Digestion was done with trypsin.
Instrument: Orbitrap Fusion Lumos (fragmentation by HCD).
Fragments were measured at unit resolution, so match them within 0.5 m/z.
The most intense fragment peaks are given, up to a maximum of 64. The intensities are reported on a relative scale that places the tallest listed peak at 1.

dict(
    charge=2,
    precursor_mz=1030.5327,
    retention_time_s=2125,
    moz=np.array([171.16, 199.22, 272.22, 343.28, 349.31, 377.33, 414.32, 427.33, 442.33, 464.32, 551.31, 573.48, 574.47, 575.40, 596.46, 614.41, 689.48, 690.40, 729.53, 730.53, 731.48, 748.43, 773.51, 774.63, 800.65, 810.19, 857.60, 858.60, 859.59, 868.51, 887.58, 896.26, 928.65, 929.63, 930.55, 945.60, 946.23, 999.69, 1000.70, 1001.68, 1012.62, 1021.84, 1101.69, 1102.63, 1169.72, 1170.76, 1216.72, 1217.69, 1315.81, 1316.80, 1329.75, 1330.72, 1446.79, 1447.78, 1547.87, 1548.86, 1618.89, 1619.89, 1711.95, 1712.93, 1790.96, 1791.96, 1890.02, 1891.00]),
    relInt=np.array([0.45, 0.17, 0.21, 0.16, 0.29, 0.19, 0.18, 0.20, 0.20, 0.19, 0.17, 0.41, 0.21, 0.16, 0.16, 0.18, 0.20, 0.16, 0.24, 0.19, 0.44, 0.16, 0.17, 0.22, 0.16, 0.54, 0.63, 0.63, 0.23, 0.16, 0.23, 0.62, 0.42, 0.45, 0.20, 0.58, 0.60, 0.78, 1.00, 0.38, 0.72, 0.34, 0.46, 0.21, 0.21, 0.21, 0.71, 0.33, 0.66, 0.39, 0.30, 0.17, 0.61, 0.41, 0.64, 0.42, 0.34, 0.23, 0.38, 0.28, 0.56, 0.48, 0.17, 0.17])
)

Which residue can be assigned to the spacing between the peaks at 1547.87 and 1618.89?
The peaks are 71.02 apart, matching alanine (A) with residue mass 71.04.

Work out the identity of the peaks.
y3 +AMK = 349.31, y4 +D = 464.32, y7 +PAV = 731.48, y8 +R = 887.58, y9 +L = 1000.70, y10 +T = 1101.69, y10 2+ = 551.31, y11 +D = 1216.72, y12 +V = 1315.81, y13 +M = 1446.79, y14 +T = 1547.87, y14 2+ = 774.63, y15 +A = 1618.89, y15 2+ = 810.19, y17 +GD = 1790.96, y17 2+ = 896.26, y18 +V = 1890.02, y18 2+ = 945.60, b2 +AV = 171.16, b5 +VGD = 442.33, b7 +AT = 614.41, b13 = 1329.75, b17 = 1711.95, b7-H2O = 596.46, a5 = 414.32, precursor-H2O 2+ = 1021.84, y9 isotope = 1001.68, y10 isotope = 1102.63, y11 isotope = 1217.69, y12 isotope = 1316.80, b13 isotope = 1330.72, y13 isotope = 1447.78, y14 isotope = 1548.86, y15 isotope = 1619.89, b17 isotope = 1712.93, y17 isotope = 1791.96, y18 isotope = 1891.00

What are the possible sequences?
AVVGDATMVDTLRPAVDAMK
Est. probability: 99%

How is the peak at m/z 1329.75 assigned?
m/z 1329.75: b13, the first 13 residues (AVVGDATMVDTLR), charge 1+.

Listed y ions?
y3, y4, y7, y8, y9, y10, y11, y12, y13, y14, y15, y17 and y18.

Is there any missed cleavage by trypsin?
It has none.